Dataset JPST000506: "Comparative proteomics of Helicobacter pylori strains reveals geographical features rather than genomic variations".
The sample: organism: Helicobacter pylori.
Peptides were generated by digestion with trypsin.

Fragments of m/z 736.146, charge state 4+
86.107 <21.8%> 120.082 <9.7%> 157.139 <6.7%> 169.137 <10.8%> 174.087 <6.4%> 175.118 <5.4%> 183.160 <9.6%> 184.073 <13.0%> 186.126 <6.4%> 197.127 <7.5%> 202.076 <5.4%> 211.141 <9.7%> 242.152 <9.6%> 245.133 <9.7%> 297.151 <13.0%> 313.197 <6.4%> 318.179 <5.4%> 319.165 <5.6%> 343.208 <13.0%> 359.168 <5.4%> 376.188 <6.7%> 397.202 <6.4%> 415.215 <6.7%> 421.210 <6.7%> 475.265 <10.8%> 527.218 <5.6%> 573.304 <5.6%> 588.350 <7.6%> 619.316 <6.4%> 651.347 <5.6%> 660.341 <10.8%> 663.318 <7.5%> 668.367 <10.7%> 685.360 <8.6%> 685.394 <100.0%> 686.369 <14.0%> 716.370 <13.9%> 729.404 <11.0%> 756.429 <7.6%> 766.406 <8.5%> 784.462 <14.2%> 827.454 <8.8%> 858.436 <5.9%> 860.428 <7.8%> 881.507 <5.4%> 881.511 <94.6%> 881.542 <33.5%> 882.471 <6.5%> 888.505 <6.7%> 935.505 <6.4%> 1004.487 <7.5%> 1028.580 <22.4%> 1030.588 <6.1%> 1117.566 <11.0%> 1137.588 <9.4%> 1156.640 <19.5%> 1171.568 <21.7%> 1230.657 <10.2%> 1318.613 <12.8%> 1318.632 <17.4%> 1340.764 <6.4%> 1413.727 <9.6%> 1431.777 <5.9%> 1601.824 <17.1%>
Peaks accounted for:
120.082: immonium F
174.087: a2
175.118: y1
184.073: b2-H2O
197.127: int. PV
211.141: int. PI
297.151: b3-H2O
318.179: int. GFL
343.208: y6 2+
359.168: y3-NH3
376.188: y3
397.202: int. PIEG
475.265: y4
588.350: y5
668.367: y6-NH3
685.394: y6
716.370: b14 2+
784.462: y7
881.511: y8
1028.580: y9
1156.640: y10
1171.568: b12
1318.632: b13
1340.764: y12
1413.727: b14-H2O
1601.824: b16
Suggested sequence: [+57.0215]-GSIGSMGKPIEGFLVAAIQFPVPIVNSR
Probability: 0.35
Precursor neutral mass: 2940.555 Da